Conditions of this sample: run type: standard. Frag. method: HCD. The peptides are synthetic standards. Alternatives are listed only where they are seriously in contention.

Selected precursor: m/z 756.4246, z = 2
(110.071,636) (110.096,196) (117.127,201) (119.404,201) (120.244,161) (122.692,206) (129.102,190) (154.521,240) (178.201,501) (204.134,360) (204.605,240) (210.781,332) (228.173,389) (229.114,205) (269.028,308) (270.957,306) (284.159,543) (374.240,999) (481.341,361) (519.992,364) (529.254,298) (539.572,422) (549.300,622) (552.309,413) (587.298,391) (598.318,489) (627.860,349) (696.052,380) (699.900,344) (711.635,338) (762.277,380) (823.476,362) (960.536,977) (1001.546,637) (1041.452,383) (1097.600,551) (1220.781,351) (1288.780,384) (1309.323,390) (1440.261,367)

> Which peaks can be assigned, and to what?
204.134 is y2+, 374.240 is y4+, 823.476 is y8+, 960.536 is y9+, 1097.600 is y10+, 549.300 is y10++, 552.309 is b5+, 1001.546 is b9+, 598.318 is b11++, 129.102 is y1-H2O+, 284.159 is b3-H2O+, 110.071 is Imm-H

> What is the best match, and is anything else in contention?
1. STLIHHQAIHGIGK 99%

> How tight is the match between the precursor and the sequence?
Calculation gives m/z 756.4257, hence an error of -1.5 ppm.

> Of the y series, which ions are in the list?
y2, y4, y8, y9 and y10.